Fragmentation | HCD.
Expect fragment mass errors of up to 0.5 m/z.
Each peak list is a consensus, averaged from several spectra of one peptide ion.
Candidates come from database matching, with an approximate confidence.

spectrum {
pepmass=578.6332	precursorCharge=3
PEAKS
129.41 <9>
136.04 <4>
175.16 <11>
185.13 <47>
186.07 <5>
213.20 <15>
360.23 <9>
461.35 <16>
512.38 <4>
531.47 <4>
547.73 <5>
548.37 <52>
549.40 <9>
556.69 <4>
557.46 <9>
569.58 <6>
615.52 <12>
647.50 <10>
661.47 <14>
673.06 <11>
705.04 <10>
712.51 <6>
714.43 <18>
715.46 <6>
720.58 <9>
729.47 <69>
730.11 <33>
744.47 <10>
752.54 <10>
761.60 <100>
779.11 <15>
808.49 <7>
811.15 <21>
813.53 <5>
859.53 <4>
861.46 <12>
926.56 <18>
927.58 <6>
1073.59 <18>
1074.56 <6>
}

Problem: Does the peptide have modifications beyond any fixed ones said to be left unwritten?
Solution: Yes, it bears oxidation on M9.

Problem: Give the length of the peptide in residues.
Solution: 15 residues long.

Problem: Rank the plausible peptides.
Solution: LVLDRDVDM(ox)ISTGQR (near certain, 99%)

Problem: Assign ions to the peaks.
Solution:
175.16,y(1)
185.13,a(2)
213.20,b(2)
360.23,y(3)
461.35,y(4)
548.37,y(5)
549.40,y(5) isotope
569.58,y(10)++
647.50,y(11)++
661.47,y(6)
705.04,y(12)++
712.51,b(6)
752.54,y(13)-H2O++
761.60,y(13)++
808.49,y(7)
811.15,y(14)++
926.56,b(8)
927.58,b(8) isotope
1073.59,b(9)
1074.56,b(9) isotope

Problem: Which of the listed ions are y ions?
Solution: y1, y3, y4, y5, y6, y7, y10, y11, y12, y13 and y14.

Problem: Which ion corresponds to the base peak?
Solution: mz=761.60; ion=y(13)++; description=the last 13 residues (LDRDVDMISTGQR), charge 2+

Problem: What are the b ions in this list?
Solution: b2, b6, b8 and b9.